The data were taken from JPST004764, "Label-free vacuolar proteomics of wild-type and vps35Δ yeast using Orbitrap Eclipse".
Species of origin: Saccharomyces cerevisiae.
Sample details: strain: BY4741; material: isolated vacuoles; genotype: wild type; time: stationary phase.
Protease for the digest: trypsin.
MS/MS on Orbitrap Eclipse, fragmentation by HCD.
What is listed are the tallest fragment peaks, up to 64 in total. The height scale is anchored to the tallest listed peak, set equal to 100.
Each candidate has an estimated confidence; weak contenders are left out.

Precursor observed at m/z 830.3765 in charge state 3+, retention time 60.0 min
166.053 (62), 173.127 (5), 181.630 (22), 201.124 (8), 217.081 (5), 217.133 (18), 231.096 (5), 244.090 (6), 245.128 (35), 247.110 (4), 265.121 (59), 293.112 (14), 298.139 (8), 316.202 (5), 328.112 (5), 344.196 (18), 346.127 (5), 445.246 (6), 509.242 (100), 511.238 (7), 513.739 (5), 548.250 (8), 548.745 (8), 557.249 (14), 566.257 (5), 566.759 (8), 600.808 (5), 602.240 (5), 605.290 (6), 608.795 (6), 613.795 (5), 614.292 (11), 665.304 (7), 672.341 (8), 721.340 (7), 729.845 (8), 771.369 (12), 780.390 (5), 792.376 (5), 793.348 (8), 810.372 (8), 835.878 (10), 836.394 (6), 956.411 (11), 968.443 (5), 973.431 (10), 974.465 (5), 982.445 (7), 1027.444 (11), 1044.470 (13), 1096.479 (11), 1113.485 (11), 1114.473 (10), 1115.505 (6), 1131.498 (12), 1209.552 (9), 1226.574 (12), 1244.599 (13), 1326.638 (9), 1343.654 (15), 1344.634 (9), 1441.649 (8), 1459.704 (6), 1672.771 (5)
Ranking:
  QDTSLHQYASLVDTEYEPFVM[Oxidation] - 99%
Mods: oxidation on M21
Molecular formula: C110H161N25O39S
Mass error: -1.1 ppm
Share of listed intensity explained: 73%
Backbone bonds with an ion: 11 of 20
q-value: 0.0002
Species: Saccharomyces cerevisiae
Neutral mass: 2488.108 Da
Cleavage: one end was not made by the enzyme
Annotated peaks: {"y1": 166.053, "y2": 265.121, "y4": 509.242, "b2": 244.090, "b7": 810.372, "b8": 973.431, "b9": 1044.470, "b10": 1131.498, "b10++": 566.257, "b11": 1244.599, "b12": 1343.654, "b13++": 729.845, "y2-CH4SO": 201.124, "y2-H2O": 247.110, "y4-CH4SO": 445.246, "b3-NH3": 328.112, "b7-NH3": 793.348, "b8-NH3": 956.411, "b9-NH3": 1027.444, "b9-H2O++": 513.739, "b10-H2O": 1113.485, "b10-NH3": 1114.473, "b10-H2O++": 557.249, "b11-H2O": 1226.574, "b11-H2O++": 613.795, "b12-NH3": 1326.638, "b13-NH3": 1441.649, "b14-H2O++": 771.369, "b15-H2O++": 835.878, "internal DT": 217.081, "internal PF-CO": 217.133, "internal TE": 231.096, "internal PF": 245.128, "internal EY": 293.112, "internal PFV": 344.196}